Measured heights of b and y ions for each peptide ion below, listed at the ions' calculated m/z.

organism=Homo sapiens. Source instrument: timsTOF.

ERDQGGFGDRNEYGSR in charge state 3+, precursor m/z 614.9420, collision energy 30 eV
401.178 690 b3
424.188 518 b8++
441.215 819 y7++
482.236 625 y4
527.239 927 y9++
529.237 539 b4
559.752 776 b10++
611.278 381 y5
616.774 604 b11++
643.279 460 b6
657.795 633 y12++
681.295 575 b12++
721.824 934 y13++
725.321 474 y6
762.827 625 b13++
779.337 726 y14++
847.369 424 b8
962.396 999 b9

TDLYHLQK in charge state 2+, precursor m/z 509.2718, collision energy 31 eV
217.082 295 b2
275.171 659 y2
388.255 415 y3
525.314 440 y4
630.288 270 b5
688.378 704 y5
743.372 346 b6
801.462 999 y6
871.431 528 b7
916.489 314 y7

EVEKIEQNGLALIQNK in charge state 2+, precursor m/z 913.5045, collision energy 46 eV
389.214 474 y3
502.298 999 y4
615.382 310 y5
686.420 279 y6
799.504 74 y7
1027.505 138 b9
1140.589 138 b10
1211.627 141 b11
1324.711 106 b12
1340.753 64 y12
1437.795 240 b13
1597.891 247 y14

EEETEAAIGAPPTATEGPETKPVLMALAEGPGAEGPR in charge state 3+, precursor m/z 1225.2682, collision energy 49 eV
388.135 428 b3
489.183 440 b4
618.225 329 b5
683.347 583 y7
689.262 707 b6
740.369 391 y8
760.300 645 b7
869.411 422 y9
873.384 739 b8
930.405 583 b9
940.448 478 y10
1001.442 999 b10
1010.530 366 y20++
1039.041 391 y21++
1053.532 130 y11
1098.495 440 b11
1124.569 56 y12
1154.086 149 y23++
1288.655 329 y26++
1337.181 372 y27++
1372.700 472 y28++
1401.211 143 y29++
1457.753 354 y30++
1493.271 540 y31++

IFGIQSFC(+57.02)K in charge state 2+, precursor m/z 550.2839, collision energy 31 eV
307.143 443 y2
318.181 594 b3
454.212 417 y3
541.244 436 y4
669.302 392 y5
782.387 164 y6
839.408 999 y7
986.476 57 y8

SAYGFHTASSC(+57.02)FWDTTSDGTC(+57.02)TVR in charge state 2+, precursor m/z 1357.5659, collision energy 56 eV
663.289 449 b6
693.335 920 y6
764.336 595 b7
835.373 999 b8
996.441 707 y9
1097.489 853 y10
1398.595 528 y12

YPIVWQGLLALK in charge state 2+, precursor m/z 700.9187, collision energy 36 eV
260.197 527 y2
331.234 376 y3
444.318 288 y4
614.424 727 y6
742.482 616 y7
928.561 999 y8
957.519 80 b8
1027.630 336 y9
1140.714 320 y10

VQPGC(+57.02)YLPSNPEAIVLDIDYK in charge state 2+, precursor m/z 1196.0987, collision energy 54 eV
538.287 999 y4
653.314 841 y5
705.302 880 b6
766.398 644 y6
818.387 762 b7
865.467 565 y7
978.551 723 y8
1116.514 118 b10
1275.683 592 y11
1573.811 500 y14

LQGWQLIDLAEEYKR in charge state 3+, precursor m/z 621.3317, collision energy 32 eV
242.150 802 b2
454.745 652 y7++
466.277 394 y3
485.251 387 b4
568.801 999 y9++
595.320 231 y4
613.309 320 b5
625.343 462 y10++
689.372 537 y11++
724.362 462 y5
726.393 320 b6
795.400 537 y6
810.923 584 y13++
908.484 360 y7
1023.511 802 y8
1136.595 442 y9